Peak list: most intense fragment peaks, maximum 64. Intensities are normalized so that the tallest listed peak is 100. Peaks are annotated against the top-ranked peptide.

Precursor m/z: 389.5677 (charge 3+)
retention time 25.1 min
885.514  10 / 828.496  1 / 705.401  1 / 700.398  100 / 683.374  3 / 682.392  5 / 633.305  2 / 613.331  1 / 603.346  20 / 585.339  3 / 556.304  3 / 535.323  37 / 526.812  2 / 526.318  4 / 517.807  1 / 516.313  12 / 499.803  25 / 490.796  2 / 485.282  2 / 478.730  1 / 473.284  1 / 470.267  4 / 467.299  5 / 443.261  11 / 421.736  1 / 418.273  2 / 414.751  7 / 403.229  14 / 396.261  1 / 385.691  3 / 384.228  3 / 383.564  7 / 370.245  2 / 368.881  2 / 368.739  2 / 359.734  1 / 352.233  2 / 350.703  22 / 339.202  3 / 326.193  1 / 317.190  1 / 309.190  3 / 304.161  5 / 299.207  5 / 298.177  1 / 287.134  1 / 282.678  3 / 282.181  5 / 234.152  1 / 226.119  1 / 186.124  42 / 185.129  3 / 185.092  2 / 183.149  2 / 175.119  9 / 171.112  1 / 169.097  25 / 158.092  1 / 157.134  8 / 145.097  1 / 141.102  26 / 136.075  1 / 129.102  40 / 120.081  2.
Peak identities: 141.10 a2 | 157.13 int. AL-CO | 158.09 y1-NH3 | 169.10 b2 | 171.11 int. LG | 175.12 y1 | 185.09 int. PS | 185.13 int. AL | 186.12 int. GK | 234.15 b5²⁺ | 282.18 b3 | 282.68 b6²⁺ | 287.13 y2-NH3 | 298.18 int. PSL | 299.21 int. LGK | 304.16 y2 | 317.19 b7-H2O²⁺ | 326.19 b7²⁺ | 339.20 b4 | 350.70 y6²⁺ | 370.25 int. ALGK | 383.56 parent-H2O³⁺ | 396.26 int. LGKP | 403.23 y3 | 414.75 y7²⁺ | 443.26 y8²⁺ | 467.30 b5 | 490.80 y9-H2O²⁺ | 499.80 y9²⁺ | 516.31 y4 | 526.32 y10-H2O²⁺ | 526.81 y10-NH3²⁺ | 535.32 y10²⁺ | 585.34 y5-H2O | 603.35 y5 | 682.39 y6-H2O | 683.37 y6-NH3 | 700.40 y6 | 828.50 y7 | 885.51 y8
Candidate peptides: {"PALGKPSLVER": "99%"}
Chemical formula: C52H91N15O15
Monoisotopic mass: 1165.6819 Da
Precursor mass error: -0.5 ppm
Share of listed intensity explained: 84%

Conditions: Sample details: run type: standard. The fragments were produced by HCD. The sample consists of synthetic peptides.